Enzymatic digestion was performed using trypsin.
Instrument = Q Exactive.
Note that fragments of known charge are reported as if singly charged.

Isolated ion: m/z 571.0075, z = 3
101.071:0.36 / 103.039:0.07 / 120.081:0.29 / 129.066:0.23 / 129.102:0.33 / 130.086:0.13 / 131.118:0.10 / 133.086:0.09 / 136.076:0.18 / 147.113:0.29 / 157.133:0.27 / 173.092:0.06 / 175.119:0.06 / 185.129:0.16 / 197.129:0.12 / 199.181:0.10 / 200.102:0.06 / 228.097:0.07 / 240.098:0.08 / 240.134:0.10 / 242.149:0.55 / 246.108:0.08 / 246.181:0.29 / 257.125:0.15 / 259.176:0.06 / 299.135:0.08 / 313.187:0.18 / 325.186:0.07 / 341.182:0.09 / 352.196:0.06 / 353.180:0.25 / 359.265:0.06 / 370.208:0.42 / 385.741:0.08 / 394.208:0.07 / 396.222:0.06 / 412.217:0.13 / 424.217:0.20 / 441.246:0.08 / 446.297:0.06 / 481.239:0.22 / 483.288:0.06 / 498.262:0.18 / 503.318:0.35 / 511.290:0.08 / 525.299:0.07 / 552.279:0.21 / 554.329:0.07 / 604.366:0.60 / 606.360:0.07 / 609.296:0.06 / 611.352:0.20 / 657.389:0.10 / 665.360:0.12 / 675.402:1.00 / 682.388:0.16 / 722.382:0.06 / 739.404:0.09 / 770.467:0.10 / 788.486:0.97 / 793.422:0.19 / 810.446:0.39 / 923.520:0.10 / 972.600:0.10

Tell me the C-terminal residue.
Lysine, written K.

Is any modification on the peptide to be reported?
Negative.

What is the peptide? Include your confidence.
GALQQLQAILATGSIVK - almost certain

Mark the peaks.
| m/z | ion |
|---|---|
| 147.113 | y1 |
| 246.181 | y2 |
| 359.265 | y3 |
| 446.297 | y4 |
| 503.318 | y5 |
| 604.366 | y6 |
| 675.402 | y7 |
| 788.486 | y8 |
| 972.600 | y10 |
| 129.066 | b2 |
| 242.149 | b3 |
| 370.208 | b4 |
| 498.262 | b5 |
| 611.352 | b6 |
| 739.404 | b7 |
| 810.446 | b8 |
| 129.102 | y1-H2O |
| 130.086 | y1-NH3 |
| 657.389 | y7-H2O |
| 385.741 | y8-H2O²⁺ |
| 352.196 | b4-H2O |
| 353.180 | b4-NH3 |
| 481.239 | b5-NH3 |
| 722.382 | b7-NH3 |
| 793.422 | b8-NH3 |
| 101.071 | a2 |
| 157.133 | int(AL-CO) |
| 173.092 | int(AT) |
| 185.129 | int(AL) |
| 200.102 | int(QA) |
| 228.097 | int(TGS-H2O) |
| 246.108 | int(TGS) |
| 257.125 | int(QQ) |
| 313.187 | int(ALQ) |
| 441.246 | int(ALQQ) |

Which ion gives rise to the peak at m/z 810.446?
The ion b8 accounts for m/z 810.446: the first 8 residues (GALQQLQA), charge 1+.

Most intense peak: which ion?
For m/z 675.402, the assignment is y7: the last 7 residues (ATGSIVK), charge 1+.

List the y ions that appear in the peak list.
y1, y2, y3, y4, y5, y6, y7, y8 and y10.

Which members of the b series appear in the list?
b2, b3, b4, b5, b6, b7 and b8.